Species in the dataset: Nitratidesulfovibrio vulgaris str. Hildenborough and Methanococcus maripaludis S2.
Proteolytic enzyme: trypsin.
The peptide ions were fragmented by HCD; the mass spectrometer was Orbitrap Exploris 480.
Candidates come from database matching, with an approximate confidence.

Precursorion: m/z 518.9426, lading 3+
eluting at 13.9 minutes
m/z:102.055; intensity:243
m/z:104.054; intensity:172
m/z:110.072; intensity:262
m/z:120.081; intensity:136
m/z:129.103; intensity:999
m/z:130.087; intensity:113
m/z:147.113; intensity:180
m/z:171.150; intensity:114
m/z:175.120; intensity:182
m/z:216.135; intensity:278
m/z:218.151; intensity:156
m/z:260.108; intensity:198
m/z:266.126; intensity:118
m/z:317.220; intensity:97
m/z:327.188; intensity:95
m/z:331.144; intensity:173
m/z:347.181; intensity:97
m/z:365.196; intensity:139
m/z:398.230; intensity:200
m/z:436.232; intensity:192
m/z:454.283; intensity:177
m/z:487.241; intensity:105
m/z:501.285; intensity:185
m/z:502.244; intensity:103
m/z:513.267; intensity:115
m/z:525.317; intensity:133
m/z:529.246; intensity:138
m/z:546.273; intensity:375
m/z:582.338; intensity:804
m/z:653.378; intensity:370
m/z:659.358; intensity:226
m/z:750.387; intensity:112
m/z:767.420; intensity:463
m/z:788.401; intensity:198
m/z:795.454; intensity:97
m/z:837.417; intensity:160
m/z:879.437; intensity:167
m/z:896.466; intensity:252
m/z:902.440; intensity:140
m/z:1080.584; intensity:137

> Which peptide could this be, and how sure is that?
SKMQALENAGAHVAK - almost certain, 99%

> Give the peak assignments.
102.055 → imm E
104.054 → imm M
110.072 → imm H
129.103 → y1-H2O
130.087 → y1-NH3
147.113 → y1
216.135 → b2
218.151 → y2
260.108 → int MQ
266.126 → int GAH
317.220 → y3
327.188 → y7++
331.144 → int MQA
347.181 → b3
365.196 → int GAHV
454.283 → y4
487.241 → b9++
513.267 → p-NH3+++
525.317 → y5
529.246 → b5-NH3
546.273 → b5
582.338 → y6
653.378 → y7
659.358 → b6
750.387 → y8-NH3
767.420 → y8
788.401 → b7
879.437 → y9-NH3
896.466 → y9
902.440 → b8
1080.584 → y11

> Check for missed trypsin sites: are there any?
1, on the C-terminal side of K2.

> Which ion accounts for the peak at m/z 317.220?
At m/z 317.220 the ion is y3, which denotes the last 3 residues (VAK), charge 1+.

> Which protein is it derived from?
Succinate--CoA ligase [ADP-forming] subunit alpha (sucD, Q6LYN5, Methanococcus maripaludis), residues 261 to 275.

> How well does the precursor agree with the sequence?
Calculated m/z: 518.9401; error: +4.9 ppm.